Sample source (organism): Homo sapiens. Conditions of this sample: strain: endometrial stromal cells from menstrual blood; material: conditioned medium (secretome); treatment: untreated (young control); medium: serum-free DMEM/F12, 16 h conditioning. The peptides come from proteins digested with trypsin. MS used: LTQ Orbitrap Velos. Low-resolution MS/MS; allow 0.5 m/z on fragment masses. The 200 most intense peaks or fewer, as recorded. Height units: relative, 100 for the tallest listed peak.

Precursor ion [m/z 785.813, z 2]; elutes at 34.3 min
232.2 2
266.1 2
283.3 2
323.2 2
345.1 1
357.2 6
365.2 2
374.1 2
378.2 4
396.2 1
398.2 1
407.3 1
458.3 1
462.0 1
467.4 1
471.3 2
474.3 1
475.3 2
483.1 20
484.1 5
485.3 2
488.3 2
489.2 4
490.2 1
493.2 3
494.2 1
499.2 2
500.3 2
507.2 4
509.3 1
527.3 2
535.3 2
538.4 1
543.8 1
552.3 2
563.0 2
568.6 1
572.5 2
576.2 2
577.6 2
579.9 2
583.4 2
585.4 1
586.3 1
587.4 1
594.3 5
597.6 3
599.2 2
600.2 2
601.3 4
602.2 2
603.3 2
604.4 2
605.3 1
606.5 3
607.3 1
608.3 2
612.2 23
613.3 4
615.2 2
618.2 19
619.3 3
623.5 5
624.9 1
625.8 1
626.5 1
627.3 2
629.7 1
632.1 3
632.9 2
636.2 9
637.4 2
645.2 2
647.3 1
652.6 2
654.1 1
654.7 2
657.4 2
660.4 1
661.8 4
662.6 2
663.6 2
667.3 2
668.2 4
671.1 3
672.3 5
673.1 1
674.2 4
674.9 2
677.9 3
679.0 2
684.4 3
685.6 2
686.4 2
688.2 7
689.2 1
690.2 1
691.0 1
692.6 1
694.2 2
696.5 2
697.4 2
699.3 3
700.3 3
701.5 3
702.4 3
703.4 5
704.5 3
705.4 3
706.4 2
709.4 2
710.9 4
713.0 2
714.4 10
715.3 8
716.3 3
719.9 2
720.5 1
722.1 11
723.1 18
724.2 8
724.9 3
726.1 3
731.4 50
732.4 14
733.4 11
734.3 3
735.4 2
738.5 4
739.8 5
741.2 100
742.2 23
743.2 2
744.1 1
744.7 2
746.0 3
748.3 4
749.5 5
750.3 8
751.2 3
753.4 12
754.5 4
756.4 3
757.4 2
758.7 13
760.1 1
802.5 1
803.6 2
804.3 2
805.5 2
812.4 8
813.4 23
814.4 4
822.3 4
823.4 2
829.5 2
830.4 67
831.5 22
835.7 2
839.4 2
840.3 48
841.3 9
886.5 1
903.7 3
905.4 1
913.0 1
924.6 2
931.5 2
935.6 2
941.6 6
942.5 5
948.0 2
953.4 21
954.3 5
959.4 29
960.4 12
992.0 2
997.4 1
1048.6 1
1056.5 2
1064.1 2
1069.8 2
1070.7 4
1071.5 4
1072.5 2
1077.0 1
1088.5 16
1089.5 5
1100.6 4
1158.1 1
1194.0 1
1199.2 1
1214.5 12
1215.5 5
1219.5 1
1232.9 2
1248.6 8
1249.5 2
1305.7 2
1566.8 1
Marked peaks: y2 (266.1); b3 (357.2); y4 (483.1); y4 13C (484.1); b5-H2O (600.2); b5-NH3 (601.3); b5-NH3 13C (602.2); y5 (612.2); y5 13C (613.3); b5 (618.2); b5 13C (619.3); b6-NH3 (714.4); y6-H2O (723.1); y6-H2O 13C (724.2); b6 (731.4); b6 13C (732.4); y6 (741.2); y6 13C (742.2); b7-H2O (812.4); b7-NH3 (813.4); b7-NH3 13C (814.4); y7-H2O (822.3); y7-H2O 13C (823.4); b7 (830.4); b7 13C (831.5); y7 (840.3); y7 13C (841.3); y8 (953.4); y8 13C (954.3); b8 (959.4); b8 13C (960.4); b9-NH3 (1071.5); b9-NH3 13C (1072.5); b9 (1088.5); b9 13C (1089.5); y10 (1214.5); y10 13C (1215.5); b10 (1248.6); b10 13C (1249.5); b11 (1305.7)
Matches:
- DIQNM[Oxidation]IVEEC[Carbamidomethyl]GC[Carbamidomethyl]S 99%
Mods: oxidation on M5, carbamidomethylation on C10 and carbamidomethylation on C12 | Calculated mass: 1569.6109 Da | Taxon: Homo sapiens | Observed mass: 1569.611 Da